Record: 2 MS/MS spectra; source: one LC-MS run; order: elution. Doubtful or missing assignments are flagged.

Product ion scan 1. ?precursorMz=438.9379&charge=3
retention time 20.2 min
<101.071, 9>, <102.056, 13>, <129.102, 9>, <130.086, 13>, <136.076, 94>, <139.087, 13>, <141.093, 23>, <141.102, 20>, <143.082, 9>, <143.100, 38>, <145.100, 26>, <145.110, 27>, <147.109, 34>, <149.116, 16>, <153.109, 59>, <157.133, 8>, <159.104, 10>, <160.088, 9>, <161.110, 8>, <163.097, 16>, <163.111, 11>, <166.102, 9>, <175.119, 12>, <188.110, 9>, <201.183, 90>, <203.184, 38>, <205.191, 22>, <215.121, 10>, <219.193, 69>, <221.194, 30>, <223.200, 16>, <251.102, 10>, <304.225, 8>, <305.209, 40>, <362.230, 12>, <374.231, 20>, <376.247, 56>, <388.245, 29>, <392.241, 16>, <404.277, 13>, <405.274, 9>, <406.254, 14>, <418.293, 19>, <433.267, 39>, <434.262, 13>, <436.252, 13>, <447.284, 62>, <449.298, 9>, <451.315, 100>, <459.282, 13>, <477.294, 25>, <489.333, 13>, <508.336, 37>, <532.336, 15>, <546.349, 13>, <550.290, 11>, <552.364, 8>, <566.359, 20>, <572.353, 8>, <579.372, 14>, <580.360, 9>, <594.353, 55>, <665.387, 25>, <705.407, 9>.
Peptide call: (itraq8)-AAFAAAGK(itraq8) - 95%
Assignments:
  451.315 y(1)+
  447.284 b(2)+
  376.247 b(1)+
  594.353 b(3)+
  305.209 cleaved tag
  508.336 y(2)+
  665.387 b(4)+
  566.359 a(3)+
  579.372 y(3)+

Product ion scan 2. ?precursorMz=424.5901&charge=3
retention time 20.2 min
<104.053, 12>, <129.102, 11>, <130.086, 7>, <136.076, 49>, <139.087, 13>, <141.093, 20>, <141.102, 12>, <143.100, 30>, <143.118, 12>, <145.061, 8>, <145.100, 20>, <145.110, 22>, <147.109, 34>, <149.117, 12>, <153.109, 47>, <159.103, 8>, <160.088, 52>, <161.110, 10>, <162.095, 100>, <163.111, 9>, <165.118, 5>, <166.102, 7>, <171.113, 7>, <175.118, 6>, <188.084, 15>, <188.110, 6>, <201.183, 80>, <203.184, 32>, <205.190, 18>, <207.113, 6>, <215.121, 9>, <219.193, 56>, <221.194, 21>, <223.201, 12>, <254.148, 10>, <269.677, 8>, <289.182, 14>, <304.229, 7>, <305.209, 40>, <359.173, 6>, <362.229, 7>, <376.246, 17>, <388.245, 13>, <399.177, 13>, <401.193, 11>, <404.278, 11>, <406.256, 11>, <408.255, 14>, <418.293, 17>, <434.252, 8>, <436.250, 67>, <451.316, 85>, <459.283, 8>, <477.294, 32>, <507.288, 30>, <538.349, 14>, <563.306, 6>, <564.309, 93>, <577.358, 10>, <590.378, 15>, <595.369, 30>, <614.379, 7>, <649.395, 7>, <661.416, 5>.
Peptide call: (itraq8)-MAGLGSK(itraq8) - 80%
Assignments:
  564.309 b(3)+
  451.316 y(1)+
  436.250 b(1)+
  305.209 cleaved tag
  595.369 y(3)+
  507.288 b(2)+
  538.349 y(2)+
  289.182 y(3)-H2O++
  408.255 a(1)+
  104.053 imm. M
  577.358 y(3)-H2O+
  269.677 y(2)++

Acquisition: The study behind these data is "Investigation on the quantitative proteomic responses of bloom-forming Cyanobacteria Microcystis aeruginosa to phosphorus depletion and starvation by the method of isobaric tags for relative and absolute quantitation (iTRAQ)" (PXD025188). The sample is from Microcystis aeruginosa. The sample: strain: FACHB-905; material: cells; medium: BG-11 with varied phosphorus; time: 7 days; mixed conditions: phosphorus 5.4 mg/L (2 replicates), 0.054 mg/L (3 replicates), 0 mg/L (3 replicates); fraction: SCX fraction 8. Enzymatic digestion was performed using trypsin. The mass spectrometer used was Q Exactive HF, with HCD as the fragmentation method.